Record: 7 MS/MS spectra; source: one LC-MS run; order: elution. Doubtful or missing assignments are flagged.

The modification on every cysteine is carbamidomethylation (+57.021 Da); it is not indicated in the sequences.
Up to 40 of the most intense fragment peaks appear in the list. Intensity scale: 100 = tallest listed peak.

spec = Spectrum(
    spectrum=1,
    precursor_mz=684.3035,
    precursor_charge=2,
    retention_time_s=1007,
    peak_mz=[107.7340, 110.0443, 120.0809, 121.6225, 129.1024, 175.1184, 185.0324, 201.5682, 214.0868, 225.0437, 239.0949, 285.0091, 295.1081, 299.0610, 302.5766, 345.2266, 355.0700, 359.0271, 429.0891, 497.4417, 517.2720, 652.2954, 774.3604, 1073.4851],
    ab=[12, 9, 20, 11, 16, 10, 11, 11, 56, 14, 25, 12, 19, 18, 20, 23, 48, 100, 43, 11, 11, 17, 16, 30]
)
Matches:
- FM(ox)NNAEQGDGIR | good
Calculated monoisotopic mass: 1366.5936 Da
Residues the ladder does not order: F1-M2, N3-A5, E6-Q7, G8-D9, G10-I11
Fragment annotation:
120.0809 → F immonium
175.1184 → y1
295.1081 → b2
345.2266 → y3
517.2720 → y5
774.3604 → y7
1073.4851 → y10

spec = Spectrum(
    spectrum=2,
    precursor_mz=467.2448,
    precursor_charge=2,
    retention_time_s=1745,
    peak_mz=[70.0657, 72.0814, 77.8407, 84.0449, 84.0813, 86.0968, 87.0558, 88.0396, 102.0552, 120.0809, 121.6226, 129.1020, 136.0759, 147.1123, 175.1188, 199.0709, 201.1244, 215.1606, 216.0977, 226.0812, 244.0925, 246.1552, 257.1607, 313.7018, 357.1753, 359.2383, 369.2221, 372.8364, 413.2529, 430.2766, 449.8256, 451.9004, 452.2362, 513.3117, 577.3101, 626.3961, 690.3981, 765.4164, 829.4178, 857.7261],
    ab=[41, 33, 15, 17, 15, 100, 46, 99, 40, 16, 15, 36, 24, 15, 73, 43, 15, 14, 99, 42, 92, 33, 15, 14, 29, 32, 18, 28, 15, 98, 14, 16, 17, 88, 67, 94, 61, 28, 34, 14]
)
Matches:
- NELM(ox)ALAR | firm
Calculated monoisotopic mass: 932.4750 Da
Residues the ladder does not order: N1-E2
Fragment annotation:
84.0449 → E-18 immonium
86.0968 → L/I immonium
87.0558 → a1
102.0552 → E immonium
175.1188 → y1
216.0977 → a2
226.0812 → b2-18
244.0925 → b2
246.1552 → y2
357.1753 → b3
359.2383 → y3
413.2529 → y4-17
430.2766 → y4
513.3117 → y5-64
577.3101 → y5
626.3961 → y6-64
690.3981 → y6

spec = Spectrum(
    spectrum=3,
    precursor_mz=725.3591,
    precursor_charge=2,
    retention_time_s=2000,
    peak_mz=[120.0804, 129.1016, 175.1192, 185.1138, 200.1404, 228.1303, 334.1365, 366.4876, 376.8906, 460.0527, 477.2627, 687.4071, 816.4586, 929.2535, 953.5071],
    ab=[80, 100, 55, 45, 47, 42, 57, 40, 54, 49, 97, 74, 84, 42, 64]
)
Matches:
- GEFYHEATVLQR | good
Calculated monoisotopic mass: 1448.7048 Da
Residues the ladder does not order: G1-F3, A7-Q11
Fragment annotation:
120.0804 → F immonium
175.1192 → y1
334.1365 → b3
477.2627 → y8(2+)
687.4071 → y6
816.4586 → y7
953.5071 → y8

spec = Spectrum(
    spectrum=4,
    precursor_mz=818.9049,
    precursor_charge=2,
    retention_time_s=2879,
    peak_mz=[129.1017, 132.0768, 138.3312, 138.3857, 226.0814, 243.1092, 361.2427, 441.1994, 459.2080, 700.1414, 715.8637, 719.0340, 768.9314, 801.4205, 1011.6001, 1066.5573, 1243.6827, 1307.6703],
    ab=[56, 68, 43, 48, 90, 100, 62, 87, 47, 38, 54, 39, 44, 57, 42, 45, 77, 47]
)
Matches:
- NQSPGSPQLSIM(ox)SFK | tentative
Fragment annotation:
129.1017 → y1-18
226.0814 → b2-17
243.1092 → b2
1066.5573 → y9
1307.6703 → y12

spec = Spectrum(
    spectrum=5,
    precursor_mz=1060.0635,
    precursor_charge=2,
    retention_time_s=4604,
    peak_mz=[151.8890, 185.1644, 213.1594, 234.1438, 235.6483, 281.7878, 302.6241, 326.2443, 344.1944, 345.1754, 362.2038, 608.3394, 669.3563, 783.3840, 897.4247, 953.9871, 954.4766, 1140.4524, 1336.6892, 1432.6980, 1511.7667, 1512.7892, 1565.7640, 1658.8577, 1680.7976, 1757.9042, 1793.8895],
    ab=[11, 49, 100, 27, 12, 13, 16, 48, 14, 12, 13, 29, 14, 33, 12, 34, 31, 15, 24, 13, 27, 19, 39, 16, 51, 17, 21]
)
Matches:
- VILIDGGDSAWRLDFVQSK | firm
Calculated monoisotopic mass: 2118.1110 Da
Residues the ladder does not order: V1-I2, G6-D8, S9-D14, S18-K19
Fragment annotation:
185.1644 → a2
213.1594 → b2
234.1438 → y2
326.2443 → b3
344.1944 → y3-18
345.1754 → y3-17
362.2038 → y3
608.3394 → y5
783.3840 → y14(2+)
953.9871 → y17(2+)
1336.6892 → y11
1511.7667 → b14
1565.7640 → y14
1658.8577 → b15
1680.7976 → y15
1757.9042 → b16
1793.8895 → y16

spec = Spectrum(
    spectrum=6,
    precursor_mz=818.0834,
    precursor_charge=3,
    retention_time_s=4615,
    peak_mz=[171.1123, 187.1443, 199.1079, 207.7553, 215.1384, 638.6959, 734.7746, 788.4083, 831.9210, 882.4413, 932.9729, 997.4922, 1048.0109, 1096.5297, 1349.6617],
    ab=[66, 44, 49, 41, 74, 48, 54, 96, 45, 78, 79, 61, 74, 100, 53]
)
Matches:
- FLPTETTSPTFNDDLLREISR | good
Calculated monoisotopic mass: 2451.2282 Da
Residues the ladder does not order: F1-L2, P9-R21
Fragment annotation:
171.1123 → int PT-28
199.1079 → int PT
788.4083 → y13(2+)
831.9210 → y14(2+)
882.4413 → y15(2+)
932.9729 → y16(2+)
997.4922 → y17(2+)
1048.0109 → y18(2+)
1096.5297 → y19(2+)

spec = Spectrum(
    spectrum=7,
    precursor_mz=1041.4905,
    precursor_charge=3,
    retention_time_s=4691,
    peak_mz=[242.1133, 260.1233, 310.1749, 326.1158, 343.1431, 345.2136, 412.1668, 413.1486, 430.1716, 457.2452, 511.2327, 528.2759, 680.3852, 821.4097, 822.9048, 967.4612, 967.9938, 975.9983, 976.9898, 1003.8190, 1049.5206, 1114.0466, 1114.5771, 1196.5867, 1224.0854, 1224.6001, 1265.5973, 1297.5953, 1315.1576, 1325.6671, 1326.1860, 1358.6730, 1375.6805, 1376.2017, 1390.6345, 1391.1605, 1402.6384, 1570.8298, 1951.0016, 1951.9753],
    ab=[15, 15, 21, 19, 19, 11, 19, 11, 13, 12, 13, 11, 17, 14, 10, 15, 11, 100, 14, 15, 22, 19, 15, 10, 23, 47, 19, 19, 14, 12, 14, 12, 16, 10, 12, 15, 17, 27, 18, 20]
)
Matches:
- NPMSVM(ox)GYEFPPLLQTTDRDSAQAFYK | good
Calculated monoisotopic mass: 3121.4525 Da
Residues the ladder does not order: N1-M3, G7-Y8, P11-Q15, T16-Q23, Y26-K27
Fragment annotation:
310.1749 → y2
326.1158 → b3-17
343.1431 → b3
412.1668 → b4-18
413.1486 → b4-17
430.1716 → b4
457.2452 → y3
511.2327 → b5-18
528.2759 → y4
967.4612 → y17-17(2+)
975.9983 → y17(2+)
1049.5206 → y18(2+)
1114.0466 → y19(2+)
1224.0854 → y21(2+)
1265.5973 → y22-64(2+)
1297.5953 → y22(2+)
1390.6345 → y24(2+)
1402.6384 → y12
1951.0016 → y17

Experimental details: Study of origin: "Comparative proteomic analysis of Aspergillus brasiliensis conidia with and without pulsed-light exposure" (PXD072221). The sample derives from Aspergillus brasiliensis CBS 101740. Proteins were proteolysed with trypsin. MS instrument: Q Exactive HF.